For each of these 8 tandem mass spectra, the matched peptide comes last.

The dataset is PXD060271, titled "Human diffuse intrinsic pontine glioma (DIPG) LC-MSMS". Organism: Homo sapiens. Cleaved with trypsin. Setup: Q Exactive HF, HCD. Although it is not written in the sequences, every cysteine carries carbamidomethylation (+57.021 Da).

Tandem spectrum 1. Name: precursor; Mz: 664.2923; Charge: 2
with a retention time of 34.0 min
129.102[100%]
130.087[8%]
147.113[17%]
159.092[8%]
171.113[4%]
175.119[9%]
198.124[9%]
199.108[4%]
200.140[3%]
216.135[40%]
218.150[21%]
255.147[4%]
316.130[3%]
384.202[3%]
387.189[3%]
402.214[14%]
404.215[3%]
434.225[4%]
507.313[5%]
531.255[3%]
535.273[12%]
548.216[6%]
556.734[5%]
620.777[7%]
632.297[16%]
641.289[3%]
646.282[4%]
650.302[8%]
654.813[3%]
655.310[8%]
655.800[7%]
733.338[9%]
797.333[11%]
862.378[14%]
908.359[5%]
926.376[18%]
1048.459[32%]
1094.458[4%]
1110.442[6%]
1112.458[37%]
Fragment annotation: 147.11 [y1 +K] | 218.15 [y2 +A] | 434.23 [y4 +SE] | 535.27 [y5 +T] | 650.30 [y6 +D] | 797.33 [y7 +M[Oxidation]] | 926.38 [y8 +E] | 1112.46 [y9 +W] | 556.73 [y9++] | 620.78 [y10++ +K] | 216.14 [b2 +SK] | 402.21 [b3 +W] | 531.26 [b4 +E] | 1110.44 [b9] | 129.10 [y1-H2O] | 130.09 [y1-NH3] | 200.14 [y2-H2O] | 733.34 [y7-CH4SO] | 862.38 [y8-CH4SO] | 908.36 [y8-H2O] | 1048.46 [y9-CH4SO] | 548.22 [y9-NH3++] | 198.12 [b2-H2O] | 199.11 [b2-NH3] | 384.20 [b3-H2O] | 632.30 [precursor-CH4SO++] | 316.13 [int. WE] | 159.09 [imm. W]
First choice: SKWEM[Oxidation]DTSEAK
Match probability: 90%

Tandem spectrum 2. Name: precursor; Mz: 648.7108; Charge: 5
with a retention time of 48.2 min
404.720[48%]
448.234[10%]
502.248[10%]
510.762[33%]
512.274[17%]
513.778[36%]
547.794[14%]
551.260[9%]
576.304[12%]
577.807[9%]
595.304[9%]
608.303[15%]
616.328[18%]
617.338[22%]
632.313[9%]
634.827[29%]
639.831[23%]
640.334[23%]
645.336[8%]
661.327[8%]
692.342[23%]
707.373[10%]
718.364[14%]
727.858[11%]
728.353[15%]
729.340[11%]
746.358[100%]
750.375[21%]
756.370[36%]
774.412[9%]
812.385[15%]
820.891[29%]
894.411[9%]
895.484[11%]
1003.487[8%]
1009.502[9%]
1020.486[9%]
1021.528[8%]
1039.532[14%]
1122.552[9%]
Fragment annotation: 513.78 [y10++] | 577.81 [y11++ +Q] | 634.83 [y12++ +N] | 692.34 [y13++ +D] | 727.86 [y14++ +A] | 756.37 [y15++ +G] | 820.89 [y16++ +E] | 894.41 [y17++ +M[Oxidation]] | 632.31 [b5] | 746.36 [b6 +N] | 1039.53 [b9 +PPV] | 812.39 [y16-NH3++] | 728.35 [b6-H2O] | 1021.53 [b9-H2O] | 718.36 [a6] | 608.30 [int. PPVQGE]
First choice: RPQYSNPPVQGEVM[Oxidation]EGADNQGAGEQGRPVR
Match probability: 90%

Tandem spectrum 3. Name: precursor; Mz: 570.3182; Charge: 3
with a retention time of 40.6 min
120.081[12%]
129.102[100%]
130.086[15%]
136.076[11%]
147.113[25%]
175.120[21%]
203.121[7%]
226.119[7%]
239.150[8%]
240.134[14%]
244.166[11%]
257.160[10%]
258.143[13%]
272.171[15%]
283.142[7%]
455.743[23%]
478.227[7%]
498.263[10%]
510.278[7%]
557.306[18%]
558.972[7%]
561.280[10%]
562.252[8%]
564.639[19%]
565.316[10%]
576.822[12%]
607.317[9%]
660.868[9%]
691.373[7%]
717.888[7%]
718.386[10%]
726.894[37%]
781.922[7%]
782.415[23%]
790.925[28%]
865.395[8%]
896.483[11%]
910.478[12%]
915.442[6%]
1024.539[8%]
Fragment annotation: 147.11 [y1 +K] | 557.31 [y5] | 691.37 [y12++] | 726.89 [y13++ +A] | 790.93 [y14++ +Q] | 257.16 [b2 +KQ] | 576.82 [b10++] | 660.87 [b12++ +PA] | 717.89 [b13++ +N] | 781.92 [b14++ +Q] | 129.10 [y1-H2O] | 130.09 [y1-NH3] | 258.14 [y2-NH3] | 718.39 [y13-NH3++] | 782.42 [y14-NH3++] | 239.15 [b2-H2O] | 240.13 [b2-NH3] | 120.08 [b2-H2O++] | 564.64 [precursor-NH3+++] | 283.14 [int. PAN]
First choice: KQAESERPILPANQK
Match probability: 99%

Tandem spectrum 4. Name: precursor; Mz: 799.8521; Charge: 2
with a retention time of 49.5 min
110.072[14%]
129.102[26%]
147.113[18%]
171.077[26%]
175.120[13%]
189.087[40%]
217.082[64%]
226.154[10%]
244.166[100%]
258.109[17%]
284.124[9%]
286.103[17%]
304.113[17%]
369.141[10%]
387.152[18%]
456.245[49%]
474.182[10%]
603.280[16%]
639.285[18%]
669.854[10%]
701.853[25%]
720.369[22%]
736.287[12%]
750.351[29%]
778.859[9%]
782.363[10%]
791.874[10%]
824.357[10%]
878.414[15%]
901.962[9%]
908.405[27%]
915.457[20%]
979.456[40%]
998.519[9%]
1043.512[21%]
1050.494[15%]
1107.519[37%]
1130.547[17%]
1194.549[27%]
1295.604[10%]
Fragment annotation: 147.11 [y1 +K] | 244.17 [y2 +P] | 456.25 [y4 +PD] | 603.28 [y5 +M[Oxidation]] | 750.35 [y6 +F] | 878.41 [y7 +Q] | 979.46 [y8 +T] | 1050.49 [y9 +A] | 1107.52 [y10 +G] | 1194.55 [y11 +S] | 1295.60 [y12 +T] | 217.08 [b2 +SE] | 304.11 [b3 +S] | 129.10 [y1-H2O] | 226.15 [y2-H2O] | 915.46 [y8-CH4SO] | 1043.51 [y10-CH4SO] | 1130.55 [y11-CH4SO] | 286.10 [b3-H2O] | 387.15 [b4-H2O] | 474.18 [b5-H2O] | 189.09 [a2]
First choice: SESTSGATQFM[Oxidation]PDPK
Match probability: 99%

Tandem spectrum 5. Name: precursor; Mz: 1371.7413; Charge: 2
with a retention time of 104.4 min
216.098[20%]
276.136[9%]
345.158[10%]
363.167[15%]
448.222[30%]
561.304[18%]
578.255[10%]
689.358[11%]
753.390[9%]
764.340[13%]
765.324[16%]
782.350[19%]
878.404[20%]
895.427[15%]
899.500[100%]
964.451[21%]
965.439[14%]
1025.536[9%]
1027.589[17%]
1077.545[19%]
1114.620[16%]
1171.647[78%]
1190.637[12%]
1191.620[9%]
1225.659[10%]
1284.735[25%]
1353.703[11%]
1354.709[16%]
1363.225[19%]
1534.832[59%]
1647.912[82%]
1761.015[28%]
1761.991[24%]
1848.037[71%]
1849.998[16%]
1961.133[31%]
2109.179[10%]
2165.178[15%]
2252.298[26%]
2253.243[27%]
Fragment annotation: 448.22 [y3 +WDK] | 561.30 [y4 +I] | 689.36 [y5 +Q] | 899.50 [y7 +PL] | 1027.59 [y8 +K] | 1114.62 [y9 +S] | 1171.65 [y10 +G] | 1284.74 [y11 +I] | 1534.83 [y13 +YS] | 1647.91 [y14 +L] | 1761.02 [y15 +I] | 1848.04 [y16 +S] | 1961.13 [y17 +L] | 2165.18 [y19 +GF] | 1190.64 [y21++ +QS] | 216.10 [b2 +NT] | 363.17 [b3 +F] | 578.26 [b5 +QS] | 782.35 [b7 +GF] | 895.43 [b8 +L] | 345.16 [b3-H2O] | 764.34 [b7-H2O] | 765.32 [b7-NH3] | 878.40 [b8-NH3] | 964.45 [b9-H2O] | 965.44 [b9-NH3] | 1077.55 [b10-H2O] | 1191.62 [b11-NH3] | 1353.70 [b12-H2O] | 1363.23 [precursor-NH3++] | 276.14 [int. FQ] | 753.39 [int. PLQIWD] | 1354.71 [b12-H2O M+1]
First choice: NTFQSGFLSILYSIGSKPLQIWDK
Match probability: 99%

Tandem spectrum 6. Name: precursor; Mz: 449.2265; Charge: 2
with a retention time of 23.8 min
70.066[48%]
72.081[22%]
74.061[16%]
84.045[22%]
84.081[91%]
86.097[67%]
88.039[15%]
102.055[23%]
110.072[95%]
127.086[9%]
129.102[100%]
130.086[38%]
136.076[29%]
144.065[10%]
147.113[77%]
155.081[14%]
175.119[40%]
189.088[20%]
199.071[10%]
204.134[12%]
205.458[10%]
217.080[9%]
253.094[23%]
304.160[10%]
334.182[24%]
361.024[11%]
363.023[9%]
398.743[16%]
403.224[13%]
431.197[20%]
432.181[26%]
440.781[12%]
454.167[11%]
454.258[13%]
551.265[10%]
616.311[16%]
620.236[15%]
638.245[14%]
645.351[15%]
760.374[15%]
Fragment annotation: 147.11 [y1 +K] | 645.35 [y7] | 760.37 [y8 +D] | 253.09 [b2 +HD] | 454.17 [b5 +GGS] | 638.25 [b7 +PS] | 129.10 [y1-H2O] | 130.09 [y1-NH3] | 620.24 [b7-H2O] | 70.07 [imm. P] | 84.08 [imm. K-NH3] | 86.10 [imm. L/I] | 88.04 [imm. D] | 110.07 [imm. H]
First choice: HDGGSPSIK
Match probability: 99%

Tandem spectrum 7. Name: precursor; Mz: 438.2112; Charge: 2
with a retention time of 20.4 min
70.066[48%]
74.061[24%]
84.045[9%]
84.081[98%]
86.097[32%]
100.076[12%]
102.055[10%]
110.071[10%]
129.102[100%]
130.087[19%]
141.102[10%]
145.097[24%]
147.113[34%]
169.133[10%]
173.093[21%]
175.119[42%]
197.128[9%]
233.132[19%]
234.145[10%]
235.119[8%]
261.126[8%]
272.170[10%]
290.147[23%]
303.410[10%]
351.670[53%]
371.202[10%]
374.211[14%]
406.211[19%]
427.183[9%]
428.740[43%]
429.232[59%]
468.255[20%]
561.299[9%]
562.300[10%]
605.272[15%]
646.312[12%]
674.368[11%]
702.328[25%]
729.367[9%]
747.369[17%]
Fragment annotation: 147.11 [y1 +K] | 234.15 [y2 +S] | 371.20 [y3 +H] | 468.26 [y4 +P] | 261.13 [b2 +M[Oxidation]L] | 129.10 [y1-H2O] | 130.09 [y1-NH3] | 197.13 [b2-CH4SO] | 233.13 [a2] | 406.21 [precursor-CH4SO++] | 70.07 [imm. P] | 84.08 [imm. K-NH3] | 86.10 [imm. L/I] | 110.07 [imm. H]
First choice: M[Oxidation]LM[Oxidation]PHSK
Match probability: 99%

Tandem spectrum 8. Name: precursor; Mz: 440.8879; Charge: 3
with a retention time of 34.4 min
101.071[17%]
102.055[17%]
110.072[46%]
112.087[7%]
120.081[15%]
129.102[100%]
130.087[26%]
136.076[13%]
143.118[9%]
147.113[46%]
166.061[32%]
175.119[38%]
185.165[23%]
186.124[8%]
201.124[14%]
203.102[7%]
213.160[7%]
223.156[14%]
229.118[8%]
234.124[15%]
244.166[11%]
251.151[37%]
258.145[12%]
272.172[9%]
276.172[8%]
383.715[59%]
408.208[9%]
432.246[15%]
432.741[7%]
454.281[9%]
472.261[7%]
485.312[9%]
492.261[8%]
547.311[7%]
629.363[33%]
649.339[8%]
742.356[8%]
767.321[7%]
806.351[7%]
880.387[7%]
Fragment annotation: 147.11 [y1 +K] | 880.39 [y8] | 213.16 [b2 +LV] | 129.10 [y1-H2O] | 130.09 [y1-NH3] | 185.17 [a2] | 102.06 [imm. E] | 110.07 [imm. H]
First choice: LVVESSTSSHM[Oxidation]K
Match probability: 90%